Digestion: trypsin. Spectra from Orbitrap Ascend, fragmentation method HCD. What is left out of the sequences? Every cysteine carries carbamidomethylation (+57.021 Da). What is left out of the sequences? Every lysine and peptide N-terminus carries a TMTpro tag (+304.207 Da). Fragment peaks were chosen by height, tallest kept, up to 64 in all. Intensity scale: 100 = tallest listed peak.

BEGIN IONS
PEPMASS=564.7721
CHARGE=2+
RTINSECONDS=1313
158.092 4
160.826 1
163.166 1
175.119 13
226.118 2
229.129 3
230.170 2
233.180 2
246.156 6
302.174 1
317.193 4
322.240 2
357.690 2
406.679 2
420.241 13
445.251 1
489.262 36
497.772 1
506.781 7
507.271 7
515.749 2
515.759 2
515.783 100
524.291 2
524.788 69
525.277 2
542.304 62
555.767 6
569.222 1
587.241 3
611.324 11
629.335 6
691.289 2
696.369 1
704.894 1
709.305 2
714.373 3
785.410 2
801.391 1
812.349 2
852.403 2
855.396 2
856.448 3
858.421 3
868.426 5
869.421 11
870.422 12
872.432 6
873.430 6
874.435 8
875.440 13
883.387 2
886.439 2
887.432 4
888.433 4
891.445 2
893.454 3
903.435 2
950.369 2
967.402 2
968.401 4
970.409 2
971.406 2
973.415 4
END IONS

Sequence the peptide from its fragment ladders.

Given a precursor m/z of 564.7721 and a charge of 2+, the neutral mass equals 1127.530 Da.

Start at 19.018 (water plus a proton) and follow the y series from the C-terminus:
y1 175.119: +156.101 = R
y2 246.156: +71.037 = A
y3 317.193: +71.037 = A
y4 445.251: +128.058 = Q
y5 542.304: +97.053 = P
y6 709.305: +167.001 = S(+79.97)
Interval from the last y ion to the full peptide (MH+): 419.23 = D with the terminal +304.21

b series from the N-terminal end, starting value H+ (1.007):
b1 420.241: +419.234 = D with the terminal +304.21
b2 587.241: +167.000 = S(+79.97)
b4 812.349: +225.108 = a gap, perhaps P + Q
b5 883.387: +71.038 = A
Between the last b ion and the whole peptide (MH+ - H2O): 227.14 = a gap, perhaps A + R, or L/I + N, or Q + V

For the matched peptide, DS[Phospho]PQAAR, the calculated mass is 1127.530 Da.

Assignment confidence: 99%
Ions assigned:
158.092  y1-NH3
175.119  y1
226.118  internal PQ
229.129  y2-NH3
246.156  y2
317.193  y3
420.241  b1
445.251  y4
489.262  b2-H3PO4
515.783  precursor-H3PO4++
525.277  y5-NH3
542.304  y5
555.767  precursor-H2O++
569.222  b2-H2O
587.241  b2
611.324  y6-H3PO4
691.289  y6-H2O
709.305  y6
714.373  b4-H3PO4
785.410  b5-H3PO4
812.349  b4
855.396  a5
856.448  b6-H3PO4
883.387  b5